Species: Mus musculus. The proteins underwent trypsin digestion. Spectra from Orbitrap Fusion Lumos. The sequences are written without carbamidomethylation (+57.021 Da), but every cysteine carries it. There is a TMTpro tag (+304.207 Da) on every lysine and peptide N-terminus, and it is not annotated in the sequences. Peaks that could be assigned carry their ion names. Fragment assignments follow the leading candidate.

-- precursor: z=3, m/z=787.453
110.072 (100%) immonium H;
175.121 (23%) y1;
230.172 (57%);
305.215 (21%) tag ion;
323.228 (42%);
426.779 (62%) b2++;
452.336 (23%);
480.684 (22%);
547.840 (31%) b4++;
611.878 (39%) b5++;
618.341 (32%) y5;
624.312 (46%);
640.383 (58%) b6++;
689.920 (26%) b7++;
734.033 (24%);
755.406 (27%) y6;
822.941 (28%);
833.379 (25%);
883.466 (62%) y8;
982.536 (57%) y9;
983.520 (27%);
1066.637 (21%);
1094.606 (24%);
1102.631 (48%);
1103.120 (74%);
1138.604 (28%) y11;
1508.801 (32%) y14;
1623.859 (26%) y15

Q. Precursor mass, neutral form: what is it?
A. With 1.00728 as the proton mass, (m/z − 1.00728) × 3 = 2359.337 Da.

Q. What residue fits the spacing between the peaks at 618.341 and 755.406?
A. For a gap of 137.065, the match is histidine (H), with residue mass 137.059.

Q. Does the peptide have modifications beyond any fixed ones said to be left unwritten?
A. Modifications to report: none.

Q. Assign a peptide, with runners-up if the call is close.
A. KDLEQGVVGAHGLLCR [99%]